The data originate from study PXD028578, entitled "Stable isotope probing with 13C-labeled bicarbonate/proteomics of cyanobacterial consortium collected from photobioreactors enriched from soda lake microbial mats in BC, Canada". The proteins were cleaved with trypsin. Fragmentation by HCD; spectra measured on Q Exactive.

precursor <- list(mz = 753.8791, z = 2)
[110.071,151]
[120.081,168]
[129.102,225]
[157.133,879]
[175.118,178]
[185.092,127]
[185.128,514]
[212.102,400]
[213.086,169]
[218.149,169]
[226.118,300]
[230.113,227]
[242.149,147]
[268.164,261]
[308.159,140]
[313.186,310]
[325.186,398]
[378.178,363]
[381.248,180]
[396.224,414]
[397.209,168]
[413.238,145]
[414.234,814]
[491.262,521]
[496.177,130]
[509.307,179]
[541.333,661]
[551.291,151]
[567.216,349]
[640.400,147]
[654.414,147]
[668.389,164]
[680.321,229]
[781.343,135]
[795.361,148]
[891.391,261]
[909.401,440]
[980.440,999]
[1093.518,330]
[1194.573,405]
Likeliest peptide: ALQTLANDEHPQVA
Estimated confidence: almost certain
Mods: none
Molecular formula: C64H103N19O23
Theoretical neutral mass: 1505.7474 Da
Error: -2.5 ppm
Explained intensity: 63%
Bonds covered: 8 of 13
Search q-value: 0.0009
Measured neutral mass: 1505.744 Da
Cleavage: one end was not made by the enzyme
Order taken from the database: A1-L2, D8-E9, P11-A14
Interpreted peaks: y9 at 980.44 | a2 at 157.13 | b4 at 414.23 | b2 at 185.13 | y8 at 909.40 | b4-H2O at 396.22 | y11 at 1194.57 | internal QT-H2O at 212.10 | internal PQV at 325.19 | b10 at 1093.52 | b3 at 313.19 | internal PQ at 226.12 | y8-H2O at 891.39 | internal QT at 230.11 | b5-H2O at 509.31 | b4-NH3 at 397.21 | y5 at 551.29 | imm. H at 110.07 | y7 at 795.36 | internal LQ at 242.15 | internal NDEH at 496.18